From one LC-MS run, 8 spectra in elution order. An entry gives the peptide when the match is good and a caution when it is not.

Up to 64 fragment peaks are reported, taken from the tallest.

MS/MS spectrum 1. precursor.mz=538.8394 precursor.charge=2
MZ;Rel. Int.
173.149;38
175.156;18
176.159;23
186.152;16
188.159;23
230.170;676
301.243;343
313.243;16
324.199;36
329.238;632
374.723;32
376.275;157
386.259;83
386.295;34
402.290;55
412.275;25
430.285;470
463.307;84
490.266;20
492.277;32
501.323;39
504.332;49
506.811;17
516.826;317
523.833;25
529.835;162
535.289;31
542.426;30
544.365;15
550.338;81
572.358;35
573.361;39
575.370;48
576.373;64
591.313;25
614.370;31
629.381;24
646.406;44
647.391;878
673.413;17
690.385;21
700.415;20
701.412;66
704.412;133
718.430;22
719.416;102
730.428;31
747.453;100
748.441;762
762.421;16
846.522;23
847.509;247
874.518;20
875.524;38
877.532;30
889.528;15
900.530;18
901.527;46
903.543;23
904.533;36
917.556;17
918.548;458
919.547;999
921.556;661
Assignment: no reliable match

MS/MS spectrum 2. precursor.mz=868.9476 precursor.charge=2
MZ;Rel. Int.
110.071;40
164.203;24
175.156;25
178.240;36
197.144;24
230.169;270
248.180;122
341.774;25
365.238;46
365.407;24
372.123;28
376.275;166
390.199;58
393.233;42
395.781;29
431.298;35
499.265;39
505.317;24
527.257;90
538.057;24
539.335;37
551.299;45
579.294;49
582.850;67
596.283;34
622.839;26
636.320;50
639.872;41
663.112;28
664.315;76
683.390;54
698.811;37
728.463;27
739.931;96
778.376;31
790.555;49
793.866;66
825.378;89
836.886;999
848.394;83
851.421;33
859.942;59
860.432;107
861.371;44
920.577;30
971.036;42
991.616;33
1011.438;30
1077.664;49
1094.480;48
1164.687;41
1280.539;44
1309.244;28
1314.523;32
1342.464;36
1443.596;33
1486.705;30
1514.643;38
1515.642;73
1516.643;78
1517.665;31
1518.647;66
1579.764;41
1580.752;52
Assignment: no peptide assigned

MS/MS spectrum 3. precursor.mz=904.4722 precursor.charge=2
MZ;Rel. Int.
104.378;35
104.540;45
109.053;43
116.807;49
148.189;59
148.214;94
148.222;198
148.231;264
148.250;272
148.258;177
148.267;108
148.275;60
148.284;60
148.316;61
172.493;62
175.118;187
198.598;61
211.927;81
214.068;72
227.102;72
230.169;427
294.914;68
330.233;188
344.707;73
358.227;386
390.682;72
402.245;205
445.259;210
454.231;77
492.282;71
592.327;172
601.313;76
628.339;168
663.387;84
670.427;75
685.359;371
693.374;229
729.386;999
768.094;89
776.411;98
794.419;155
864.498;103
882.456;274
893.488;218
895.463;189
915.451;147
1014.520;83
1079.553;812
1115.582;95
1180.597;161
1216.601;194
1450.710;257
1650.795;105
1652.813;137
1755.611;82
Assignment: no reliable match

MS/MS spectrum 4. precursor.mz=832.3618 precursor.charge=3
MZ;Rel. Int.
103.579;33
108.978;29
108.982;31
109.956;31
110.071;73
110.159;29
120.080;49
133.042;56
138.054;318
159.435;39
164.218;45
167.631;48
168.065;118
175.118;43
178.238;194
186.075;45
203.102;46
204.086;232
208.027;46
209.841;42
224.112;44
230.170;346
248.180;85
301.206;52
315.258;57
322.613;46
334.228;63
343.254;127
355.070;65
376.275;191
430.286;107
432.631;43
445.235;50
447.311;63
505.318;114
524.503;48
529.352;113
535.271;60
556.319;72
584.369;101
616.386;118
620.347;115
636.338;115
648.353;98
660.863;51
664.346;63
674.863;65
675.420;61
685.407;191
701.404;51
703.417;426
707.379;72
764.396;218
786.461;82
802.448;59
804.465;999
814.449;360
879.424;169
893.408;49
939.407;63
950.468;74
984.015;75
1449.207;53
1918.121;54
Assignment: none found

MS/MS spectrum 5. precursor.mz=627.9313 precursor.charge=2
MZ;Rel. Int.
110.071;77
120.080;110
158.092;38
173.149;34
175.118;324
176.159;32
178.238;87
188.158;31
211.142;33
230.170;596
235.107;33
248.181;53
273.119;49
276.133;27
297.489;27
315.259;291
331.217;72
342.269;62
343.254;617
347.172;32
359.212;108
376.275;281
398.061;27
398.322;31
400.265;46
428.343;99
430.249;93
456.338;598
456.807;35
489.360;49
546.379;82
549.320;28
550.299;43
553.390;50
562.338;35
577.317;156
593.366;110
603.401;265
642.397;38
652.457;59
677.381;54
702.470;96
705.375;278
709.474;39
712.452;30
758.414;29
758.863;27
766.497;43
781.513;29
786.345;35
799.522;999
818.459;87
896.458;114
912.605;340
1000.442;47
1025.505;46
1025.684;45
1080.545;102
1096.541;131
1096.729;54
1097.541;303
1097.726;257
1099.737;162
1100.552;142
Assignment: [TMT6plex]-ILPVGGIK[TMT6plex] (probable)
Modified residues: a TMT 6/10/11-plex tag on the N-terminus and a TMT 6/10/11-plex tag on K8 | Precursor error: +0.3 ppm | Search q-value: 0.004
Peak labels: 211.14 = internal LP, 230.17 = cleaved tag, 315.26 = a1, 343.25 = b1, 376.28 = y1, 400.27 = y6^2, 428.34 = a2, 456.34 = b2, 456.81 = y7^2, 489.36 = y2, 546.38 = y3, 553.39 = b3, 603.40 = y4, 652.46 = b4, 702.47 = y5, 709.47 = b5, 766.50 = b6, 799.52 = y6, 912.61 = y7
Probably co-isolated: [TMT6plex]-EAFQLFDR, 2+, precursor 627.84. Ions: 175.12 = y1, 430.25 = b2, 550.30 = y4, 577.32 = b3, 705.38 = b4, 818.46 = b5, 896.46 = y7

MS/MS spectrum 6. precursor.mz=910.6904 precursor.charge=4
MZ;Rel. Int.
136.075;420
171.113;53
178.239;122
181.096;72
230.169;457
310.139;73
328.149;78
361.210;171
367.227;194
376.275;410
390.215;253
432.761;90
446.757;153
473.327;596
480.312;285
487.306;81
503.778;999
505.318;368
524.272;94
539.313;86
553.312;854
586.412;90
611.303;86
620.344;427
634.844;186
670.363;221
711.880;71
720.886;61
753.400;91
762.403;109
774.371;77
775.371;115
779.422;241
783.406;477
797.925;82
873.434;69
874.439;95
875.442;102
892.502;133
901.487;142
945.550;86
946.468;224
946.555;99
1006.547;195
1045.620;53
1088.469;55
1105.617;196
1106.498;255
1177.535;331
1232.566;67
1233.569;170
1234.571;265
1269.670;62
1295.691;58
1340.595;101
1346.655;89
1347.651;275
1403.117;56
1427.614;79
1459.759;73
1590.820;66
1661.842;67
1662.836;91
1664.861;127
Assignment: no confident match
Part of the spectrum fits: [TMT6plex]-MYSYVTEELPK[TMT6plex], 2+, precursor 909.49. Ions: 376.28 = y1, 473.33 = y2, 524.27 = b2, 586.41 = y3, 611.30 = b3, 774.37 = b4, 873.43 = b5, 945.55 = y6, 1232.57 = b8

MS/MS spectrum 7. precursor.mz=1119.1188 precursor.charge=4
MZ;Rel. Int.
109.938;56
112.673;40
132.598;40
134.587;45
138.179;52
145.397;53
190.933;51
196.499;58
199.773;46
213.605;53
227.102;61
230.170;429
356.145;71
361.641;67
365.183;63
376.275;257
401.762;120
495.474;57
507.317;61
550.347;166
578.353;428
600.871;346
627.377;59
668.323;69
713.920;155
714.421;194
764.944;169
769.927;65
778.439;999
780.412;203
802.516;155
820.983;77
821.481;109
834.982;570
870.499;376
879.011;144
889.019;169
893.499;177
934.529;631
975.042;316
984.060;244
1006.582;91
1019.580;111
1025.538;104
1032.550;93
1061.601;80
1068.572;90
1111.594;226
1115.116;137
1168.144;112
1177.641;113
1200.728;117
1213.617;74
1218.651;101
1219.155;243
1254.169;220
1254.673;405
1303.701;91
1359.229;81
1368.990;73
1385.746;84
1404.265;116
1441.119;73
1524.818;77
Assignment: unidentified
Part of the spectrum fits: [TMT6plex]-QSK[TMT6plex]PVTTPEEIAQVATISANGDK[TMT6plex]EIGNIISDAMK[TMT6plex], 4+, precursor 1118.87. Ions: 376.28 = y1, 507.32 = y2, 578.35 = y3, 780.41 = y5, 802.52 = b3, 893.50 = y6, 1006.58 = y7, 1177.64 = y9, 1200.73 = b7

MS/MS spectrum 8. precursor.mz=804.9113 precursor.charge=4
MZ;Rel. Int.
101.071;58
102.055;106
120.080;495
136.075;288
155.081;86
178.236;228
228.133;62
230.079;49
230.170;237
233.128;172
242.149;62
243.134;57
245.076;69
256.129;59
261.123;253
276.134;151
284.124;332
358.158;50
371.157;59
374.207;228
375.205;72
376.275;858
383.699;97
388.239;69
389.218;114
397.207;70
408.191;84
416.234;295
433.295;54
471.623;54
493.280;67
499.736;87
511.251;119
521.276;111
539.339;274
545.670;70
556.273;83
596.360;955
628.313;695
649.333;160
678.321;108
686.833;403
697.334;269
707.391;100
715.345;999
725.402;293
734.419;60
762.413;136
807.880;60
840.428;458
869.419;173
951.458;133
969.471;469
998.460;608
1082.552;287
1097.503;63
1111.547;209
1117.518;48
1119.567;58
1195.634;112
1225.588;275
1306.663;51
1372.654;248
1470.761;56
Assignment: unknown
Part of the spectrum fits: [TMT6plex]-GEPDSPGELNFPYLFQLLEDEGYK[TMT6plex], 4+, precursor 804.66. Ions: 376.28 = y1, 416.23 = b2, 539.34 = y2, 596.36 = y3, 628.31 = b4, 715.35 = b5, 725.40 = y4, 840.43 = y5, 869.42 = b7, 969.47 = y6, 998.46 = b8, 1082.55 = y7, 1111.55 = b9, 1195.63 = y8, 1225.59 = b10, 1372.65 = b11, 1470.76 = y10

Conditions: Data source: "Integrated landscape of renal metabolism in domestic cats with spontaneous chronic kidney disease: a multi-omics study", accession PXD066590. organism=Felis catus. The sample: material: kidney cortex. For digestion, trypsin was used. The measurements were made on Orbitrap Fusion Lumos.